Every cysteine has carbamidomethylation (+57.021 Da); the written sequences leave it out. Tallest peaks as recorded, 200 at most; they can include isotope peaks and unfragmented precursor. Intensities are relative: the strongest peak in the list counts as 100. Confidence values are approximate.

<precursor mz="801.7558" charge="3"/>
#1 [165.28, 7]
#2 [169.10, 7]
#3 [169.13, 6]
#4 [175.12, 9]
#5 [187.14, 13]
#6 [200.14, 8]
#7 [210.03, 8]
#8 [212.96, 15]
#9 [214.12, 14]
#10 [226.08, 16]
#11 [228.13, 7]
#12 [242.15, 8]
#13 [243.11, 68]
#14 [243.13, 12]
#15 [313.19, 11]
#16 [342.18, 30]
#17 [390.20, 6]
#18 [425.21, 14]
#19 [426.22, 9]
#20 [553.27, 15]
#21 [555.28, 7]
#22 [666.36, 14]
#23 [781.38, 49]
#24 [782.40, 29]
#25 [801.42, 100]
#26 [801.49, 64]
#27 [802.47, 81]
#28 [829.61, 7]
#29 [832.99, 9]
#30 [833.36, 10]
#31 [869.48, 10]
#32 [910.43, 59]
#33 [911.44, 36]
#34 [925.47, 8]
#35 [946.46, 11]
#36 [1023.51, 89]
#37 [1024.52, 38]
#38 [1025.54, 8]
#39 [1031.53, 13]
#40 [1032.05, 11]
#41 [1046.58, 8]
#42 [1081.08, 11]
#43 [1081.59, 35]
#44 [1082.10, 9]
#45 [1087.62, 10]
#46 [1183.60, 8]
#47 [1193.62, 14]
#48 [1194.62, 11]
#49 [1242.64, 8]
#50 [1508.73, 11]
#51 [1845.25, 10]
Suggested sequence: NQVNVVLKDAEGILEDLQSYR (near certain, 99%)
PTMs: none | Formula: C104H171N29O36 | Mass error: +0.6 ppm | Source protein: CYFIP-related Rac1 interactor B (CYRIB, Q9NUQ9) | Location: 37-57 | Taxon: Homo sapiens
Annotation:
y1 175.12
QV-CO internal 200.14
VN internal 214.12
b2-NH3 226.08
QV internal 228.13
LQ internal 242.15
b2 243.11
LE internal 243.13
VNV internal 313.19
b3 342.18
y3 425.21
y4 553.27
b5 555.28
y5 666.36
y6 781.38
y7 910.43
y7+i 911.44
y8 1023.51
y8+i 1024.52
y18^2 1031.53
y19^2 1081.08
b10 1081.59
y10 1193.62
y10+i 1194.62
y13 1508.73

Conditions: The sample was taken from Homo sapiens. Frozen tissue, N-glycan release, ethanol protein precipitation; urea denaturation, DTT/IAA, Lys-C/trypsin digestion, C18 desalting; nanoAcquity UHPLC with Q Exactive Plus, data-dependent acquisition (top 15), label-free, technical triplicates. The sample: material: lung tissue; clinical group: lung adenocarcinoma tumor; method: nanoLC-MS/MS, Q Exactive Plus, data-dependent, label-free. Fragment ions were generated by HCD.